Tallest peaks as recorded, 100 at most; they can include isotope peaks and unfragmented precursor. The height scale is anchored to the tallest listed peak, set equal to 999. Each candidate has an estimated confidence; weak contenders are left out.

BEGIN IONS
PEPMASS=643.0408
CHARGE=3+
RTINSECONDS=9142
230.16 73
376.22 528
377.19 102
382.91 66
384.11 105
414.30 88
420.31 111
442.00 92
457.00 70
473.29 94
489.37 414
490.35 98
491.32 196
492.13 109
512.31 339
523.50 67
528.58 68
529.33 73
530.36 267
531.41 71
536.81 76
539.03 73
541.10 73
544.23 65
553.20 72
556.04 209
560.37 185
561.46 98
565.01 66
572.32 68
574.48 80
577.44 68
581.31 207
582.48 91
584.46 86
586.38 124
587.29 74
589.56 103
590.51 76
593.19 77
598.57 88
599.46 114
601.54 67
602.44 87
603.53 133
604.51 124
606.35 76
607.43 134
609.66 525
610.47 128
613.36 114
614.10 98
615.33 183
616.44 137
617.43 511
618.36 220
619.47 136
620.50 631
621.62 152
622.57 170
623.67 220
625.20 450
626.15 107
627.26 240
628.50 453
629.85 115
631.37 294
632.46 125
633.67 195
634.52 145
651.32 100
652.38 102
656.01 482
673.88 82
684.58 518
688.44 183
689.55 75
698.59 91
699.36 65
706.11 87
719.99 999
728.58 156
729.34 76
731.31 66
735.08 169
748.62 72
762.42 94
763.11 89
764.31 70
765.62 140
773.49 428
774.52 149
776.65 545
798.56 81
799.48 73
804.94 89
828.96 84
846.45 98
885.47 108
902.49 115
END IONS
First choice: (tmt)-THLPGFVEQ(deam)AGALK(tmt), probability 0.95
Mods: a TMT 6/10/11-plex tag on the N-terminus, deamidation on Q9 and a TMT 6/10/11-plex tag on K14
Chemical formula: C83[13C]8H145N19[15N]2O24
Cleavages seen: 10 of 13
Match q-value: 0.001
Neutral mass: 1926.101 Da
Labelled peaks: y1 = 376.22; y2 = 489.37; y3 = 560.37; y4 = 617.43; y5 = 688.44; y8++ = 523.50; y10++ = 625.20; y11++ = 673.88; b3 = 581.31; b7++ = 491.32; b8++ = 556.04; b9++ = 620.50; b10++ = 656.01; b11++ = 684.58; b12++ = 719.99; b13++ = 776.65; y1 isotope = 377.19; y2 isotope = 490.35; b3 isotope = 582.48; y4 isotope = 618.36; y5 isotope = 689.55

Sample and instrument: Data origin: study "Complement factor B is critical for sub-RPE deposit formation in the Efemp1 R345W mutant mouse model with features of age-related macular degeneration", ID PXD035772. The analysed material came from Mus musculus. Proteins were proteolysed with trypsin. MS instrument: Orbitrap Fusion Lumos | fragmentation: CID. Expect fragment mass errors of up to 0.5 m/z.